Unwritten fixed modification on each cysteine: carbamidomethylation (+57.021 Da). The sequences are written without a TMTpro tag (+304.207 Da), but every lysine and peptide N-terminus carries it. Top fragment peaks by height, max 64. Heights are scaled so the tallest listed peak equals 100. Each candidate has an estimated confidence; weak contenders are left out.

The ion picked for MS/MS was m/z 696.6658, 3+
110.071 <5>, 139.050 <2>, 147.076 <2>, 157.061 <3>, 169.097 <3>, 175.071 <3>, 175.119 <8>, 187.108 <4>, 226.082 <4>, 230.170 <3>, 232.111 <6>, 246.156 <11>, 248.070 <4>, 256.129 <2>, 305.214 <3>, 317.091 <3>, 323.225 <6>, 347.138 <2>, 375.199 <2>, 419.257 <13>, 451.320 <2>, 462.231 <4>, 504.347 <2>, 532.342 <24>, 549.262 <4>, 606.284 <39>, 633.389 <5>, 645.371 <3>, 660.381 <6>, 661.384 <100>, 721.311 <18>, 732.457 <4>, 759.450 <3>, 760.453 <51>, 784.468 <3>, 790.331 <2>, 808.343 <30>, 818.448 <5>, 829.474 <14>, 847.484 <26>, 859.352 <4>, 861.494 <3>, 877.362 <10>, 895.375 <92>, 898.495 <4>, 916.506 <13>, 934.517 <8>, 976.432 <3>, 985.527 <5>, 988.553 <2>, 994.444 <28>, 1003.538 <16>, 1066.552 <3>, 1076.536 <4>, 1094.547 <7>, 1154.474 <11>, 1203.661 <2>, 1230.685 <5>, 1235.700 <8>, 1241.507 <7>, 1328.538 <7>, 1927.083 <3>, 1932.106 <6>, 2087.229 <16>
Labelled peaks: SS-CO internal 147.076, SS-H2O internal 157.061, VS-H2O internal 169.097, SS internal 175.071, y1 175.119, VS internal 187.108, y2 246.156, SC internal 248.070, whole tag 305.214, SCV internal 347.138, y3 375.199, b1 419.257, y4 462.231, a2 504.347, b2 532.342, y5 549.262, y6 606.284, a3 633.389, b3 661.384, y7 721.311, a4 732.457, b4 760.453, y8-H2O 790.331, y8 808.343, b5-H2O 829.474, b5 847.484, y9-H2O 877.362, y9 895.375, b6-H2O 916.506, b6 934.517, y10-H2O 976.432, y10 994.444, a7 1066.552, b7-H2O 1076.536, b7 1094.547, y11 1154.474, y12 1241.507, y13 1328.538
First choice: NLEVSSCVSSDGSSEAR
Confidence in the match: 99%
Alternative assignments: none in contention
Formula: C76[13C]7H139N23[15N]2O35S
Theoretical neutral mass: 2086.9762 Da
Precursor mass error: -0.3 ppm
Explained intensity: 82%
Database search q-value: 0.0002
From protein: Tankyrase 1 binding protein 1 (Tnks1bp1, D3ZF26)

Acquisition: Sample species: Rattus norvegicus. Sample details: material: hippocampus; time: young adult (8 weeks old at start); tmt mix: ethanol gavage and water gavage rats; fraction: 13. Protease for the digest: trypsin. The peptides were measured on Q Exactive HF.